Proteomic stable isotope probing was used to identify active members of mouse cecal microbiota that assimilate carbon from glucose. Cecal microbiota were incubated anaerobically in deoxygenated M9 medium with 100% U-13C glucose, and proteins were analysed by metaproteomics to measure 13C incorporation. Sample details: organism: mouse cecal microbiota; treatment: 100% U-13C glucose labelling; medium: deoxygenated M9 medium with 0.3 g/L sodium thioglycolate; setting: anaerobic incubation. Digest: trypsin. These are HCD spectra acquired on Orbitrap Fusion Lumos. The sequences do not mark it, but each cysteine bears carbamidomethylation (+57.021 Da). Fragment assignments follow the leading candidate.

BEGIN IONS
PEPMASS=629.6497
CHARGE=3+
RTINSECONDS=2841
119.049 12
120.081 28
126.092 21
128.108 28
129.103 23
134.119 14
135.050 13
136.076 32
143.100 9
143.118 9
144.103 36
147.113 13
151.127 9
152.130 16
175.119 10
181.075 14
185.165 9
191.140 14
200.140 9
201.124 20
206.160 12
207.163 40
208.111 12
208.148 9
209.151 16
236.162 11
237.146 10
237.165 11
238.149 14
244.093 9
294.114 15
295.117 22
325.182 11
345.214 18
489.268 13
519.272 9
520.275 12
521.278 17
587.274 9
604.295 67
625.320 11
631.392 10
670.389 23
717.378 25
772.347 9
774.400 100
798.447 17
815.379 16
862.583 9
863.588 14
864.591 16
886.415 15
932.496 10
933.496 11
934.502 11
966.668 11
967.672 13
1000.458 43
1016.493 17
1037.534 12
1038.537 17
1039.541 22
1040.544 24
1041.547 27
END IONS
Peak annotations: 147.113 y1; 345.214 y3; 489.268 y5; 604.295 y6; 717.378 y7; 774.400 y8; 815.379 b7; 886.415 b8; 1000.458 b9; 129.103 y1-H2O; 208.111 y4-NH3^2; 201.124 a2
Suggested sequence: DLKDLDDANIGLN[Deamidated]GSPTK
Reliability: very strong
Formula: C79H131N21O32; Calculated mass: 1885.9269 Da; Explained intensity: 31%; Backbone bonds with an ion: 9 of 17; Observed mass: 1885.927 Da